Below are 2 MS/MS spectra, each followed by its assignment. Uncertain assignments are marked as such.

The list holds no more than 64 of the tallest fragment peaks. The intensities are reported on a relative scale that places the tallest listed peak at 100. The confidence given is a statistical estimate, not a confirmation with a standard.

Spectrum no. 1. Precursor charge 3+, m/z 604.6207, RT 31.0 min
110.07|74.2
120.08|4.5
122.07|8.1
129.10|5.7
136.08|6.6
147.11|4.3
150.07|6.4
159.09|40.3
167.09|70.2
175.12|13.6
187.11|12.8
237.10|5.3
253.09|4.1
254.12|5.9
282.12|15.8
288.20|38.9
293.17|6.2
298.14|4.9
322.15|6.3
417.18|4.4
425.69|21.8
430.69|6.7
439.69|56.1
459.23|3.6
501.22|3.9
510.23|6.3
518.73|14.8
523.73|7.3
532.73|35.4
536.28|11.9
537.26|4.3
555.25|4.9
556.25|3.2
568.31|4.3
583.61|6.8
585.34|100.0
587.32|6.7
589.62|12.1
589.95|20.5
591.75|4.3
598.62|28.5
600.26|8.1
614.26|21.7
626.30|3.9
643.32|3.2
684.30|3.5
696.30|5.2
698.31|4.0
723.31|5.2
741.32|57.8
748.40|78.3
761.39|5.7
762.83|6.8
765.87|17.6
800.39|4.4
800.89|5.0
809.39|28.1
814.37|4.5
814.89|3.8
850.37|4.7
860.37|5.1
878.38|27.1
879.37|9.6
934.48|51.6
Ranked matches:
* H[Carbamidomethyl]SSSVADHWYPAELR, 75%
* [Carbamidomethyl]-HSSSVADHWYPAELR, 10%
Same sequence; the site is what is uncertain.
Annotated peaks (first sequence):
110.07 → imm H
136.08 → imm Y
159.09 → imm W
167.09 → a1
175.12 → y1
187.11 → int. SV
253.09 → int. DH
254.12 → a2
282.12 → b2
288.20 → y2
293.17 → y5++
298.14 → int. PAE
430.69 → b8-H2O++
439.69 → b8++
459.23 → y7-NH3++
523.73 → b9-H2O++
532.73 → b9++
536.28 → y8++
555.25 → b5
568.31 → y5-NH3
585.34 → y5
598.62 → parent-H2O+++
614.26 → b10++
698.31 → b12++
723.31 → b7-H2O
741.32 → b7
748.40 → y6
762.83 → b13++
765.87 → y13++
800.39 → y14-H2O++
800.89 → y14-H2O++ isotope
809.39 → y14++
860.37 → b8-H2O
878.38 → b8
934.48 → y7

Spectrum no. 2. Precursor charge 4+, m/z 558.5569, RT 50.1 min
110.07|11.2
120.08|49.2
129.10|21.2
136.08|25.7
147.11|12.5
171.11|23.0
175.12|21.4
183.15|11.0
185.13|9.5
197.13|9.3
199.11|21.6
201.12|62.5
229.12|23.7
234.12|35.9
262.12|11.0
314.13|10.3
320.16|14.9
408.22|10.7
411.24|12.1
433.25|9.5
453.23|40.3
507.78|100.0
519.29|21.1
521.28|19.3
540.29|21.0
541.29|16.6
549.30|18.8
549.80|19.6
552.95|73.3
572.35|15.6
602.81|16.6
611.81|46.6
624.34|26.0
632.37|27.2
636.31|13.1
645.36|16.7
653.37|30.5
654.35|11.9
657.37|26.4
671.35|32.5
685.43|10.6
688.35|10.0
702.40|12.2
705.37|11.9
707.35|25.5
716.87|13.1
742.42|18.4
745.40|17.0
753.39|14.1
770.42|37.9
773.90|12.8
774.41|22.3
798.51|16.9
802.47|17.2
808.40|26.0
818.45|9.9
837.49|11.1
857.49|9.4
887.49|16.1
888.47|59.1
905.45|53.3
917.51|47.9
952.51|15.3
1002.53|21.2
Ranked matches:
* NFVDSLHQKPINAIIEHVR selected as M+1, 55%
* NFVDSLHQKPIN[Deamidated]AIIEHVR, 30%
* another sequence or form, 15%
Either deamidation, or the instrument picked a heavier isotope.
Annotated peaks (first sequence):
110.07 → imm H
120.08 → imm F
175.12 → y1
234.12 → a2
262.12 → b2
540.29 → y4
653.37 → y5
837.49 → y7

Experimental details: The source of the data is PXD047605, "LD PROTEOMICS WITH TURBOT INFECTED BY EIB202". Species: Scophthalmus maximus. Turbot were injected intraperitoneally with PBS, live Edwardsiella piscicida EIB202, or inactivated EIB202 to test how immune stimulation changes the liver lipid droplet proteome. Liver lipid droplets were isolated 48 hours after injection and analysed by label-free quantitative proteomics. Sample conditions: material: liver lipid droplets; time: 48 hours post-injection; treatment: PBS injection (control). Enzyme: trypsin. The instrument was Q Exactive HF, and the fragmentation method was HCD.